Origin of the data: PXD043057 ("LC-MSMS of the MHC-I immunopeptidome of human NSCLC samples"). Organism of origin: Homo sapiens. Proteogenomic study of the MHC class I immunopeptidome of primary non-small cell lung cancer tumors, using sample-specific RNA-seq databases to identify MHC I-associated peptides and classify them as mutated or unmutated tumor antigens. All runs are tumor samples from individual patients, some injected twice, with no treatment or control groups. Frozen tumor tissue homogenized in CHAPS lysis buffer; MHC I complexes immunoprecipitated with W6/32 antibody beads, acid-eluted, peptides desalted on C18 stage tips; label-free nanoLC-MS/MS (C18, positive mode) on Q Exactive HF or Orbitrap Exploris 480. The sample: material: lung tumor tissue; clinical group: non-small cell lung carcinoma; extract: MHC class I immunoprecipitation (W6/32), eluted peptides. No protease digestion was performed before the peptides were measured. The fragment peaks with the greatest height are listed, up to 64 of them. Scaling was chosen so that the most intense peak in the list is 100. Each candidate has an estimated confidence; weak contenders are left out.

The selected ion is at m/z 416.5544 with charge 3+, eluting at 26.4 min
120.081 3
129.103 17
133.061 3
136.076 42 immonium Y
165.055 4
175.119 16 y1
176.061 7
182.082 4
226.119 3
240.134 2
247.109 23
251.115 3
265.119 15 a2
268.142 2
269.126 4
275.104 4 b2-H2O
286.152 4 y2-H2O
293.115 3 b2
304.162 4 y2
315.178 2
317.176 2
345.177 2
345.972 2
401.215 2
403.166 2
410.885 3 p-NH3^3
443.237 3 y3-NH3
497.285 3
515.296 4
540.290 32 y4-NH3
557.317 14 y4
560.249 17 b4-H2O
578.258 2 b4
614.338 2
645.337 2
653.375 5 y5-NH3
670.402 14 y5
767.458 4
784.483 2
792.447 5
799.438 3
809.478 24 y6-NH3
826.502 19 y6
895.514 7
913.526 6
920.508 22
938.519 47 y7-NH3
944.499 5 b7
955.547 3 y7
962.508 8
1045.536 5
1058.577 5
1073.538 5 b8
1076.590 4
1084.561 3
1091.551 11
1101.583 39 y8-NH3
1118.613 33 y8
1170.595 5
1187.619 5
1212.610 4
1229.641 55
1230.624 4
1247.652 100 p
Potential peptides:
- EYERIPRER (confidence 99%)
Mods: none; Molecular formula: C53H86N18O17; Monoisotopic mass: 1246.6418 Da; Bonds covered: 7 of 8; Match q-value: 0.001; From protein: Periphilin-1 (PPHLN1, Q8NEY8); Position in protein: 8-16; Measured neutral mass: 1246.641 Da; Stretches of unproven order: P6-R7